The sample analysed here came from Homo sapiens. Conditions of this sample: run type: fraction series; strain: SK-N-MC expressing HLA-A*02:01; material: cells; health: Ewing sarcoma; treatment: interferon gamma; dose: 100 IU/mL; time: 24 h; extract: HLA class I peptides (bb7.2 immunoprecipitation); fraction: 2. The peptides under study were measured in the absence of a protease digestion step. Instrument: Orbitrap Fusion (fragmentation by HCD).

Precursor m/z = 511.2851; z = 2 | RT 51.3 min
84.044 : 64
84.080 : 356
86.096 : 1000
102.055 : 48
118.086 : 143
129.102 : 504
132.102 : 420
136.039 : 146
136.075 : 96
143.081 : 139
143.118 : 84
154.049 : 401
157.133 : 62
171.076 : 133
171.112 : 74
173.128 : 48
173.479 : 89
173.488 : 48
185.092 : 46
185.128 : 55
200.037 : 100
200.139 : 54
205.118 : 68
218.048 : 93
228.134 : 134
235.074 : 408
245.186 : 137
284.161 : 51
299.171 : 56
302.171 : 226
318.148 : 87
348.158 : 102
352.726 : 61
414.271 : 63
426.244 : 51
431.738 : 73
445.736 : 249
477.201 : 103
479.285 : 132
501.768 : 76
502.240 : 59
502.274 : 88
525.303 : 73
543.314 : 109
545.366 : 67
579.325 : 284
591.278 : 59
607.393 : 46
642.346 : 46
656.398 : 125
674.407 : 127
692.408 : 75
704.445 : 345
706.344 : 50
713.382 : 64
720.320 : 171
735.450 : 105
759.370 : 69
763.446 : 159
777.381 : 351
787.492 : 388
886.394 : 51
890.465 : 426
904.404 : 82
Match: SM[Oxidation]LEKTALL
Assignment confidence: confident
Formula: C44H80N10O15S | Theoretical neutral mass: 1020.5525 Da | Intensity explained: 53% | Cleavages seen: 6 of 8 | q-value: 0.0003 | Protein match: Sideroflexin-5 (SFXN5, Q8TD22) | Position in protein: 272-280 | Species: Homo sapiens
Fragment ions:
ion	m/z
imm L/I	86.096
b8+	890.465
y1+	132.102
b2+	235.074
y7+	787.492
imm K-NH3	84.080
b7+	777.381
b8++	445.736
y2+	245.186
b2-CH4SO+	171.076
precursor-CH4SO++	479.285
y6+	674.407
y6-H2O+	656.398
b4+	477.201
b3+	348.158
precursor-H2O++	502.274
b7-H2O+	759.370
y5+	545.366
imm E-H2O	84.044
b7-CH4SO+	713.382
int. KTAL	414.271
int. AL-CO	157.133
int. AL	185.128
b3-CH4SO+	284.161
b6+	706.344
imm E	102.055
b6-CH4SO+	642.346
Probable co-eluting peptide: VQAYEEPSV/2 at m/z 511.25, with y1+ 118.086, y2+ 205.118, b2+ 228.134, b3+ 299.171, y3+ 302.171, b5+ 591.278, b6+ 720.320, b8+ 904.404